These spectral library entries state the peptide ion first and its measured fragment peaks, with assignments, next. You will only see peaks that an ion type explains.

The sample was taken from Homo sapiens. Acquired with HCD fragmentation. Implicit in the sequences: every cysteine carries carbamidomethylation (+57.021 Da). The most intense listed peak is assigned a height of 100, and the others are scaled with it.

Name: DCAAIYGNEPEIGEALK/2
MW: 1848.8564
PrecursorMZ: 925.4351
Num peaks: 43
129.102 5 y1-H2O
133.043 3 imm C(cam)
136.076 10 imm Y
147.113 7 y1
159.076 3 int(GE-CO)
187.071 3 int(GE)
199.108 4 int(EP-CO)
227.103 17 int(EP)
232.075 5 int(CA)
240.097 6 int(GEA-H2O)
248.070 4 a2
256.165 5 int(AAI)
258.109 6 int(GEA)
260.196 4 y2
276.065 32 b2
300.154 3 int(EIG)
301.115 4 int(GNE)
303.112 15 int(CAA)
329.091 4 b3-H2O
331.235 9 y3
335.135 4 int(YGN)
340.186 8 int(PEI)
347.102 100 b3
356.147 2 int(EPE)
371.192 8 int(IGEA)
390.144 6 a4
397.207 3 int(PEIG)
416.198 2 int(CAAI)
418.139 83 b4
460.277 5 y4
464.178 7 int(YGNE)
503.229 4 a5
517.298 32 y5
526.251 6 int(PEIGE)
531.223 12 b5
597.289 11 int(PEIGEA)
630.382 15 y6
838.472 3 y8-H2O
856.477 54 y8
967.515 4 y9-H2O
1099.573 5 y10
1156.585 27 y11
1319.647 33 y12
How sure: 99%